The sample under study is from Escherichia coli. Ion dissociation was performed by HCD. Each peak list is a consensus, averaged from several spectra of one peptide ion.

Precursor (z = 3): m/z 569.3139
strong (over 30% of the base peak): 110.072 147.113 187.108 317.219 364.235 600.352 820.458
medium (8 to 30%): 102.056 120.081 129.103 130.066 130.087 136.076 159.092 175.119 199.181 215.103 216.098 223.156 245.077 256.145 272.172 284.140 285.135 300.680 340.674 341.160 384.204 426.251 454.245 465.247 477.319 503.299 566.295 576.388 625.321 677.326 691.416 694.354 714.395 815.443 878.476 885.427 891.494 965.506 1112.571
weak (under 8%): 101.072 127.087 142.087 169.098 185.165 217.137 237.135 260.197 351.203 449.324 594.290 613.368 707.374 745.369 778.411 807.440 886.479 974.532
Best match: LLHIVDEATNPWGIK - confident
Formula: C79H124N20O22; Intensity explained: 68%; Bond coverage: 12 of 14; Stretches of unproven order: L1-H3
Interpreted peaks:
mz,ion
102.056,immonium E
110.072,immonium H
129.103,y1-H2O+
130.087,y1-NH3+
147.113,y1+
159.092,immonium W
187.108,internal VD-CO
199.181,a2+
215.103,internal VD
216.098,internal TN
245.077,internal DE
256.145,internal PW-CO
260.197,y2+
284.140,internal PW
300.680,y5++
317.219,y3+
341.160,internal PWG
364.235,b3+
449.324,a4+
454.245,internal PWGI
465.247,internal HIVD
477.319,b4+
503.299,y4+
576.388,b5+
600.352,y5+
691.416,b6+
714.395,y6+
815.443,y7+
820.458,b7+
886.479,y8+
891.494,b8+
974.532,b9-H2O+